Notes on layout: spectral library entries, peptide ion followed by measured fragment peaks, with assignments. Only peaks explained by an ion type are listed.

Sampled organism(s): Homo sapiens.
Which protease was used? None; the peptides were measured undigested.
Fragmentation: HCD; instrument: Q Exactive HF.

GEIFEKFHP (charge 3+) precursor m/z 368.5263
84.046:15 <imm E-H2O>;
84.082:10 <imm K-NH3>;
86.098:100 <imm L/I>;
102.056:31 <imm E>;
110.073:16 <imm H>;
116.072:70 <y1>;
120.082:52 <imm F>;
159.078:55 <a2>;
187.073:24 <b2>;
235.122:5 <y2-H2O>;
253.132:11 <y2>;
320.169:4 <y5-H2O 2+>;
400.200:4 <y3>;
402.709:20 <y6 2+>;
413.232:7 <int KFH>;
459.250:7 <y7 2+>;
528.296:4 <y4>;
542.277:11 <int EKFH>;
552.287:4 <prec 2+>;
639.330:3 <y5-H2O>;
657.342:12 <y5>;
804.412:7 <y6>
Confidence in the match: near certain, 99%

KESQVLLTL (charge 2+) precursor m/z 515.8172
72.082:15 <imm V>;
74.061:28 <imm T>;
84.046:3 <imm E-H2O>;
84.082:20 <imm K-NH3>;
86.098:100 <imm L/I>;
101.072:3 <imm Q>;
102.056:3 <imm E>;
132.103:36 <y1>;
185.167:2 <int VL-CO>;
199.182:5 <int LL-CO>;
213.162:2 <int VL>;
215.141:23 <y2-H2O>;
216.100:4 <int SQ>;
227.177:3 <int LL>;
228.136:2 <int QV>;
230.152:1 <a2>;
233.152:45 <y2>;
240.136:7 <b2-H2O>;
258.147:4 <b2>;
286.658:2 <b5 2+>;
297.157:1 <int SQV-H2O>;
315.169:5 <int SQV>;
327.133:2 <int ESQ-H2O>;
328.226:7 <y3-H2O>;
343.200:3 <b6 2+>;
345.144:1 <int ESQ>;
345.179:1 <b3>;
346.235:1 <y3>;
428.254:4 <int SQVL>;
441.312:2 <y4-H2O>;
444.211:2 <int ESQV>;
450.266:2 <b8 2+>;
473.241:3 <b4>;
506.810:3 <prec-H2O 2+>;
544.313:3 <a5>;
554.298:2 <b5-H2O>;
555.281:2 <b5-NH3>;
572.309:18 <b5>;
657.399:3 <a6>;
667.382:1 <b6-H2O>;
668.369:2 <b6-NH3>;
685.393:16 <b6>;
770.482:3 <a7>;
780.464:3 <b7-H2O>;
798.478:11 <b7>;
881.515:1 <b8-H2O>;
899.524:1 <b8>
Confidence in the match: near certain, 99%

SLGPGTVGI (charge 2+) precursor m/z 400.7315
60.046:2 <a1>;
70.066:18 <imm P>;
72.082:51 <imm V>;
74.061:3 <imm T>;
86.098:100 <imm L/I>;
127.088:5 <int GP-CO>;
129.104:4 <int VG-CO>;
132.103:63 <y1>;
155.083:9 <int GP>;
157.098:5 <int VG>;
171.114:10 <y2-H2O>;
173.130:66 <a2>;
189.125:94 <y2>;
201.125:21 <b2>;
212.105:7 <int GPG>;
238.121:23 <int PGT-H2O>;
240.137:3 <b3-H2O>;
256.132:8 <int PGT>;
258.147:5 <b3>;
288.194:4 <y3>;
313.153:9 <int GPGT>;
325.190:2 <int LGPG>;
327.206:3 <a4>;
337.188:5 <b4-H2O>;
355.200:3 <b4>;
384.227:4 <a5>;
394.211:11 <b5-H2O>;
412.222:7 <b5>;
495.261:12 <b6-H2O>;
513.272:5 <b6>;
594.329:3 <b7-H2O>;
600.340:2 <y7>;
651.352:3 <b8-H2O>
Confidence in the match: very likely, 90%

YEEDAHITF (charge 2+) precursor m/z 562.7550
84.046:7 <imm E-H2O>;
86.098:100 <imm L/I>;
102.056:7 <imm E>;
110.073:16 <imm H>;
120.082:17 <imm F>;
136.077:88 <imm Y>;
166.088:10 <y1>;
265.120:35 <a2>;
267.136:8 <y2>;
293.116:13 <b2>;
380.220:8 <y3>;
517.282:5 <y4>
Confidence in the match: near certain, 99%